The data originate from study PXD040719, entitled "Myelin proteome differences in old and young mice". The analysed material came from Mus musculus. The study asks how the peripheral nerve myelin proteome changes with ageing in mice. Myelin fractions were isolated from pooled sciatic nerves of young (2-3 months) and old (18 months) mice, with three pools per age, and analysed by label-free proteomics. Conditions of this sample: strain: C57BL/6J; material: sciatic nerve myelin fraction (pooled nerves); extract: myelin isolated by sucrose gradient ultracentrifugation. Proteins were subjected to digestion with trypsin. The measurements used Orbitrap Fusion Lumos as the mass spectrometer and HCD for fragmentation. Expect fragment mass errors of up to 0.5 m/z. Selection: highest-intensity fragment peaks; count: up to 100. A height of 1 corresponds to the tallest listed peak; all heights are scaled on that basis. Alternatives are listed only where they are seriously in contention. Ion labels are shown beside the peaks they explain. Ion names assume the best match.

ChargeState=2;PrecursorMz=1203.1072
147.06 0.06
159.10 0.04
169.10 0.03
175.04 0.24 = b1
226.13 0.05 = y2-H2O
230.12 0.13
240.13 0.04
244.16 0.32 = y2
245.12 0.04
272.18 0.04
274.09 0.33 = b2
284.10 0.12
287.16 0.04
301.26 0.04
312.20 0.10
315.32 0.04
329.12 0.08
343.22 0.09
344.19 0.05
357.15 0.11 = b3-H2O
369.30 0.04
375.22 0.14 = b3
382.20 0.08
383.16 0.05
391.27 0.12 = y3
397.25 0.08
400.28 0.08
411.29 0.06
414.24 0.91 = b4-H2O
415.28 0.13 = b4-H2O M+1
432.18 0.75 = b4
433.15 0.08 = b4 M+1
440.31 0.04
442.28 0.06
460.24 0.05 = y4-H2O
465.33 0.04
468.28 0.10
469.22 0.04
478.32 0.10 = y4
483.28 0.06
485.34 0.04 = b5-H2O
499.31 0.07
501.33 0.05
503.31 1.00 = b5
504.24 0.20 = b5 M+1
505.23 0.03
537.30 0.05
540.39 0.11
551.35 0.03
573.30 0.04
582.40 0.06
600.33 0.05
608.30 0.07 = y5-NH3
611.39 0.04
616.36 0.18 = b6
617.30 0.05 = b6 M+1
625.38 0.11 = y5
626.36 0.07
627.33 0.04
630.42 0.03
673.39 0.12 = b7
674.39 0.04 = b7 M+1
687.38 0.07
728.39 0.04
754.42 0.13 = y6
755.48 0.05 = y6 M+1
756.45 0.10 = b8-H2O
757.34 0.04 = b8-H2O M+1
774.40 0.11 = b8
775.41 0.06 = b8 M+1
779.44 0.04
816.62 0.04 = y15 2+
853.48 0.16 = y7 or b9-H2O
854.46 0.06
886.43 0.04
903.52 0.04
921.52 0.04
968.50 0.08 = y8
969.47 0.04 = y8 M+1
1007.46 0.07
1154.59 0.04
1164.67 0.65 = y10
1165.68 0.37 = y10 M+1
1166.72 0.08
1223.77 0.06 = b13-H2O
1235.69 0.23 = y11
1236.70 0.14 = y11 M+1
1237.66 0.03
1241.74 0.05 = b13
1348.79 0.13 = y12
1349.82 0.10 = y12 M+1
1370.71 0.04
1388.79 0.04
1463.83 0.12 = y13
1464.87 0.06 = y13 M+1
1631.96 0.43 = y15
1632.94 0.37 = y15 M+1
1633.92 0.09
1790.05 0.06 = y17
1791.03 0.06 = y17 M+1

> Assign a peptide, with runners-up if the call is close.
1. [Carbamyl]-MVTGALGTPADLAPVDVEFSFPK (very likely, 90%)

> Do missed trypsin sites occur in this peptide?
There are none.

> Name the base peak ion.
That peak, m/z 503.31, is b5: the first 5 residues (MVTGA), charge 1+.

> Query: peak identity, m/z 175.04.
The ion b1 gives the peak at m/z 175.04; it corresponds to the first residue (M), charge 1+.